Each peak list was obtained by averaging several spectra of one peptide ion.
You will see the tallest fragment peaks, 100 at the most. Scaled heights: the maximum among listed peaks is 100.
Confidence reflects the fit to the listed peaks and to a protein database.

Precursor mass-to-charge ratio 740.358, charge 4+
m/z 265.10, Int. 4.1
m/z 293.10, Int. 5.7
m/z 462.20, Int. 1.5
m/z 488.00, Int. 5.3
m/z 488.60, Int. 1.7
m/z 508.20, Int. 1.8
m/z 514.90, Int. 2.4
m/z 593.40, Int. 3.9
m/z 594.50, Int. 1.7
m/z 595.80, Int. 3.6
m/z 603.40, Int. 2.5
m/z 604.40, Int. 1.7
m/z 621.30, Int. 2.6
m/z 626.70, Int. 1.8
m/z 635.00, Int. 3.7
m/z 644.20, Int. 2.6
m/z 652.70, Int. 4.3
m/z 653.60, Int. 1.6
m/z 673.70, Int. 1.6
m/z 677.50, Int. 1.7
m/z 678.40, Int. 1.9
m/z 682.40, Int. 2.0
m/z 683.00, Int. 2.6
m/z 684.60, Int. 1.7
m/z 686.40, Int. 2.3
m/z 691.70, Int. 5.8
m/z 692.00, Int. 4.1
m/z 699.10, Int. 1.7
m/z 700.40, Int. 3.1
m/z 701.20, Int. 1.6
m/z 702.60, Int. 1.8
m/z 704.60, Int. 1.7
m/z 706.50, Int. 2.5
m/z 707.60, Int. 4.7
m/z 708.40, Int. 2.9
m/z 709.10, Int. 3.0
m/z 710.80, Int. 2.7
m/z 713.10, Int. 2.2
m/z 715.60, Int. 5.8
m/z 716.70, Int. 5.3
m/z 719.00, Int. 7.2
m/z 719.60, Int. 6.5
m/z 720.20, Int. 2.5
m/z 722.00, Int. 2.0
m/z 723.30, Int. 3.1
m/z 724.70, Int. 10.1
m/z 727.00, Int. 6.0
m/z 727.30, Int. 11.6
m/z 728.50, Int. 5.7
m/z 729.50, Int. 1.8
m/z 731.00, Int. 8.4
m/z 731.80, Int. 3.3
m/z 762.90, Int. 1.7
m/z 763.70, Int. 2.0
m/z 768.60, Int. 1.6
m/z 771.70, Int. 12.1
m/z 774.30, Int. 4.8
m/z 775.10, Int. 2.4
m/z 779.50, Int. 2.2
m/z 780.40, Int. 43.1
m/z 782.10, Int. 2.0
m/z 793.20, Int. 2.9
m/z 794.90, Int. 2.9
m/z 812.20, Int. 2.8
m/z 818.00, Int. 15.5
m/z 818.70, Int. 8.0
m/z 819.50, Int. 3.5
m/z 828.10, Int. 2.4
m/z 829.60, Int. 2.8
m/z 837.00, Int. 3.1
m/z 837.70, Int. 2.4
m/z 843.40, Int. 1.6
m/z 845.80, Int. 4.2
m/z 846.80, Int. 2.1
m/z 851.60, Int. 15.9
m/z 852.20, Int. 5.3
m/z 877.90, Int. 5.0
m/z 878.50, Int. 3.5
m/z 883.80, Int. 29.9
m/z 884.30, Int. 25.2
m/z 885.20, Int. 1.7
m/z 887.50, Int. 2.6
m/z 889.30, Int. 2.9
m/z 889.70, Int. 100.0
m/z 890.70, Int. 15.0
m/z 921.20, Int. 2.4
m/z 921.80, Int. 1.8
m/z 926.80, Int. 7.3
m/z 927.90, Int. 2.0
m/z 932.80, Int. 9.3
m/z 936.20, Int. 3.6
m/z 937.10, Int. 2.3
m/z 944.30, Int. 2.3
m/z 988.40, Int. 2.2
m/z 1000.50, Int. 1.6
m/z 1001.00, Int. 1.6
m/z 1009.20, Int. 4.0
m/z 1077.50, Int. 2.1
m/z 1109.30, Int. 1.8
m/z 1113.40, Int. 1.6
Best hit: YENTILAHENTIQQLTDMHIMNSNK, 0.99
Molecular formula: C125H200N36O43S2; Intensity explained: 42%; Cleavages seen: 6 of 24; Residues the ladder does not order: L6-I12, Q13-K25
Fragment assignments: 780.40 y(13) 2+ | 818.00 y(21) 3+ | 851.60 y(22) 3+ | 889.70 y(23) 3+ | 932.80 y(24) 3+ | 293.10 b(2) | 621.30 b(5) | 265.10 a(2) | 771.70 y(13)-H2O 2+ or y(13)-NH3 2+ | 883.80 y(23)-H2O 3+ or y(23)-NH3 3+

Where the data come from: Species of origin: Gallus gallus. Fragmentation method: CID. Fragment masses are of low resolution, good to about 0.5 m/z.